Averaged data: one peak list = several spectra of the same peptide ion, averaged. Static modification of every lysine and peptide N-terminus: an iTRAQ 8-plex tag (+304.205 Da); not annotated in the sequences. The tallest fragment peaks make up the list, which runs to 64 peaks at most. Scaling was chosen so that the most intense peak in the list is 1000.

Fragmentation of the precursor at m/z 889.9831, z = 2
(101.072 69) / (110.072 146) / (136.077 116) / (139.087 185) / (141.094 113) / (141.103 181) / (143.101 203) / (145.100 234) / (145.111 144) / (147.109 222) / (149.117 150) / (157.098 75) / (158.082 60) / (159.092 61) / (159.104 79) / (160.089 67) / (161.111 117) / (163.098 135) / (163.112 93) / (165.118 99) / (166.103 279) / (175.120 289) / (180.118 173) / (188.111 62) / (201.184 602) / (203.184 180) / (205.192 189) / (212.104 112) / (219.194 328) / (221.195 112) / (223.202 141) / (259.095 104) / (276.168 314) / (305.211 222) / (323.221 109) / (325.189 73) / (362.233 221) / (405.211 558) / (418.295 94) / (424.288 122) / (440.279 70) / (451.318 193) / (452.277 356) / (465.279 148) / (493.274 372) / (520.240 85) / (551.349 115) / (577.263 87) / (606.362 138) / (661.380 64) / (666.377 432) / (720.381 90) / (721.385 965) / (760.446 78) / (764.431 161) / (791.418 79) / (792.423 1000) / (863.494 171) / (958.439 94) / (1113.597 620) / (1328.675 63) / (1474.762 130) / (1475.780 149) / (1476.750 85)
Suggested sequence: FVDPNLLVGN[+0.9840]ETR
Assignment confidence: 0.99
Modified residues: deamidation on N10; Molecular formula: C72[13C]7H127N20[15N]O25; Calculated monoisotopic mass: 1777.9517 Da; Backbone bonds with an ion: 7 of 12; From protein: Selenide, water dikinase (selD, P16456); Taxon: Escherichia coli
Interpreted peaks: y1 175.12; y2 276.17; y3 405.21; y4 520.24; y5 577.26; y10 1113.60; b2 551.35; b3 666.38; a1 424.29; int. PNL 325.19; tag ion 305.21

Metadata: Biological source: Escherichia coli. Fragmentation technique: HCD.